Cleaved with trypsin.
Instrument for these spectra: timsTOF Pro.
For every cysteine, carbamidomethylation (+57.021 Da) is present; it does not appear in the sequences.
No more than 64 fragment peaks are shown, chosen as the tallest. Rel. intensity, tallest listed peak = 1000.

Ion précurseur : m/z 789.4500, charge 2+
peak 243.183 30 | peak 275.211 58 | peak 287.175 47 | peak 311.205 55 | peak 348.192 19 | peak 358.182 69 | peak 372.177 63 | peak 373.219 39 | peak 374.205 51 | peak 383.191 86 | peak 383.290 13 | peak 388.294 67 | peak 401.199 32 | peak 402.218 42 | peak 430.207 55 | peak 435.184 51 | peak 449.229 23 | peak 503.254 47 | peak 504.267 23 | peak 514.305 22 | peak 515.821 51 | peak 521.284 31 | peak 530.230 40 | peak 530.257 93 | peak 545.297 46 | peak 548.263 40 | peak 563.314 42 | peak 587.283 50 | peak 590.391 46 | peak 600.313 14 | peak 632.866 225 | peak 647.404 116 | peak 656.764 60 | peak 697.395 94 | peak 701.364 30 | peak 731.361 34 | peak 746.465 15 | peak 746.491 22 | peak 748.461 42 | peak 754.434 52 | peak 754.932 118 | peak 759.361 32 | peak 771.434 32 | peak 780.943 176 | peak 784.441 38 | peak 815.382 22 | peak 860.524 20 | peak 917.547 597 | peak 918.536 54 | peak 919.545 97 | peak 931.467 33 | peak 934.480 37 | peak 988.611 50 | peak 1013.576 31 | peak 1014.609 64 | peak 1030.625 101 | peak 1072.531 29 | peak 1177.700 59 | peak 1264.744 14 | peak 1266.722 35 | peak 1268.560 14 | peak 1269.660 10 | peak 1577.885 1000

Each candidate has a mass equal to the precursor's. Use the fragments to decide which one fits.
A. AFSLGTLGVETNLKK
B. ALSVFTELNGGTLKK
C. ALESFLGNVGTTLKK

Candidate C, ALESFLGNVGTTLKK. Ion types: b and y; matched: 2 for A, 3 for B and 15 for C.

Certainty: secure
Peak labels:
m/z 275.211: y_2
m/z 388.294: y_3
m/z 590.391: y_5
m/z 647.404: y_6
m/z 746.465: y_7
m/z 860.524: y_8
m/z 917.547: y_9
m/z 1030.625: y_10
m/z 515.821: y_10++
m/z 1177.700: y_11
m/z 1264.744: y_12
m/z 632.866: y_12++
m/z 697.395: y_13++
m/z 401.199: b_4
m/z 548.263: b_5
m/z 383.191: b_4-H2O
m/z 530.257: b_5-H2O
m/z 815.382: b_8-NH3
m/z 1072.531: b_11-NH3
m/z 780.943: prec-NH3++
m/z 348.192: int. SFL